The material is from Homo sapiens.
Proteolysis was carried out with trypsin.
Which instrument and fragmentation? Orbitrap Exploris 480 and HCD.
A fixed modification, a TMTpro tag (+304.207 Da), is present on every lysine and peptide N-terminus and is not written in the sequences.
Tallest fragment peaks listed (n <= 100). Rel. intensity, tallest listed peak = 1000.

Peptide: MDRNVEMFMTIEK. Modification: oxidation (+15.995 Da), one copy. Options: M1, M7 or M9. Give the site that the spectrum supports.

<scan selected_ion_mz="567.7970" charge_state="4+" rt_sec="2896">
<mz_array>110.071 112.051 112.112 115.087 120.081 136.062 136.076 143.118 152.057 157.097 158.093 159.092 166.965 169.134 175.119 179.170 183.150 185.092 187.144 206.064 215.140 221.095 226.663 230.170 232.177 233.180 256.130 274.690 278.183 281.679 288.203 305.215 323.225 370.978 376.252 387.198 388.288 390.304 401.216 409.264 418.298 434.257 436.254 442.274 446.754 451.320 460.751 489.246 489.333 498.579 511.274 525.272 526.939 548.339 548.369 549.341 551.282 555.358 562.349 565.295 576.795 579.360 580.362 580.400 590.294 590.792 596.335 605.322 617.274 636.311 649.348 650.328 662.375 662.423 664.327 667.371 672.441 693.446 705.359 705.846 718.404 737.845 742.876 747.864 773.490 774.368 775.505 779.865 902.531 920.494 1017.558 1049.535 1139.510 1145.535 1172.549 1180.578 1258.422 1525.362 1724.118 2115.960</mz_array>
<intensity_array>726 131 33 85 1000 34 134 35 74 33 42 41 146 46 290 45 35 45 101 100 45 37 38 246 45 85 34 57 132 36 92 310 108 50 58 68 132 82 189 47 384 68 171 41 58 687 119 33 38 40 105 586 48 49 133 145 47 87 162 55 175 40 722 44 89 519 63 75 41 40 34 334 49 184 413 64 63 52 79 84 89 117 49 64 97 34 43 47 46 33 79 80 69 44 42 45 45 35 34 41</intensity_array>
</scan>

Supporting ion data: b7++ at 590.792, b8++ at 664.327 and b7 at 1180.578. Fit: M9, not M7. Modification at M9 explains b6++ at 525.272, b7++ at 590.792 and b8++ at 664.327; modification at M1 does not. The answer is M9, corresponding to MDRNVEMFM[Oxidation]TIEK.

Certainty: 0.99
Assigned peaks: 120.081 [immonium F] | 580.362 [y2] | 451.320 [y1] | 525.272 [b6++] | 590.792 [b7++] | 664.327 [b8++] | 305.215 [tag ion] | 436.254 [b1] | 562.349 [y2-H2O] | 460.751 [b5++] | 737.845 [b9++] | 1049.535 [b6] | 693.446 [y3] | 551.282 [b2] | 1180.578 [b7] | 281.679 [y2-H2O++] | 920.494 [b5]